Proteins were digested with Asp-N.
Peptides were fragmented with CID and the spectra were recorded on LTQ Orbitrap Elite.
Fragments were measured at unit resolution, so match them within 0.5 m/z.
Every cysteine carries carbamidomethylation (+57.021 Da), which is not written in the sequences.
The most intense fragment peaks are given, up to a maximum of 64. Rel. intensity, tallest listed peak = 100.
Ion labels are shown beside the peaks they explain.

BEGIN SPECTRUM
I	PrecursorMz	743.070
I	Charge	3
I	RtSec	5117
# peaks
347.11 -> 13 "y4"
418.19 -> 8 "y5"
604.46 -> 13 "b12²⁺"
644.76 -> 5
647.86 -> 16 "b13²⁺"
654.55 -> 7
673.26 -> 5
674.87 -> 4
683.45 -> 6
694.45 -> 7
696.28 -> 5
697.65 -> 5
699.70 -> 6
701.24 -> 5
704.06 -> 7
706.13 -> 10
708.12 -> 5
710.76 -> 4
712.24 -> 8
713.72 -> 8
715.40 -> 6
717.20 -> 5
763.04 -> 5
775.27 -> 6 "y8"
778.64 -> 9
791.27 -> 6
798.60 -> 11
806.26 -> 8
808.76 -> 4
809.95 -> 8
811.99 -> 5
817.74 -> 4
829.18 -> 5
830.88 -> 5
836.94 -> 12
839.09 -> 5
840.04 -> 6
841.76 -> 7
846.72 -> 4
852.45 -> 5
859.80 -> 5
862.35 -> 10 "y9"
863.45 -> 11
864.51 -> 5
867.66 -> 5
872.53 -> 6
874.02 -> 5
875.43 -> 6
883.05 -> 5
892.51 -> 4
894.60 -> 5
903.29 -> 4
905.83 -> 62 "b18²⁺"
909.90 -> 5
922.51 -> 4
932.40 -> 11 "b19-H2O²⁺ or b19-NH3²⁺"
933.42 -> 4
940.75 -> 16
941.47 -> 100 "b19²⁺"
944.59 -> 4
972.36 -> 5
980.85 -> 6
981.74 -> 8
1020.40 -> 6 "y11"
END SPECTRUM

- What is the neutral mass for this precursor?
  M = (m/z − 1.00728) × 3 = 2226.188 Da.

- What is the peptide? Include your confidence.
  DAVPLKTALANLSASKTQAPSSG - 99%